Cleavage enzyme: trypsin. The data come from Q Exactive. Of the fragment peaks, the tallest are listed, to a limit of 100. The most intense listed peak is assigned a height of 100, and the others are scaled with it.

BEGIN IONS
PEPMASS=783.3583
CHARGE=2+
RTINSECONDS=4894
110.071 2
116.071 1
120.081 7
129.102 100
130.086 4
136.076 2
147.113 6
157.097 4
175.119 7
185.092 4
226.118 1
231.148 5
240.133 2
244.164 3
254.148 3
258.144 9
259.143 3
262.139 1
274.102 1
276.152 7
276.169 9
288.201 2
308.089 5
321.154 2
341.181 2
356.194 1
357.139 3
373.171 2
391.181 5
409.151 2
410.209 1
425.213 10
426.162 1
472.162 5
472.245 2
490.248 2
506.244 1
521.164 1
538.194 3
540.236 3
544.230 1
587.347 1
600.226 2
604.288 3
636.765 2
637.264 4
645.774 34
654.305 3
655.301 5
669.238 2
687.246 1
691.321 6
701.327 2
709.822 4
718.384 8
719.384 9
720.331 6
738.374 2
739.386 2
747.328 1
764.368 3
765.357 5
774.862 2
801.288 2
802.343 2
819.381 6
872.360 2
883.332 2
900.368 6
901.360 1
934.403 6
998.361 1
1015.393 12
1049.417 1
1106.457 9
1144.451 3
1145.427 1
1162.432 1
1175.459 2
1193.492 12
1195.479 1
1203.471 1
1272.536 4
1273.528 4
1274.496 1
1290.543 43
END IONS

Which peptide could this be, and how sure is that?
{"FKPSGDDQSNVDEK": "near certain, 99%"}

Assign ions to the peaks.
immonium F at 120.081 | y1-H2O at 129.102 | y1-NH3 at 130.086 | y1 at 147.113 | int PS-CO at 157.097 | int PS at 185.092 | y2-H2O at 258.144 | b2-NH3 at 259.143 | y2 at 276.152 | b2 at 276.169 | b3-NH3 at 356.194 | int PSGD at 357.139 | y3-H2O at 373.171 | y3 at 391.181 | int PSGDD at 472.162 | y4-H2O at 472.245 | y4 at 490.248 | int PSGDDQ at 600.226 | y5 at 604.288 | y12-H2O^2 at 636.765 | b12-NH3^2 at 637.264 | b12^2 at 645.774 | y6 at 691.321 | y13^2 at 709.822 | b7 at 747.328 | y7-NH3 at 802.343 | y7 at 819.381 | y8 at 934.403 | y10 at 1106.457 | y11-H2O at 1175.459 | y11 at 1193.492 | b12-H2O at 1272.536 | b12-NH3 at 1273.528 | b12 at 1290.543

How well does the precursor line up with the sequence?
The calculated value is m/z 783.3575, and the resulting error is +1.0 ppm.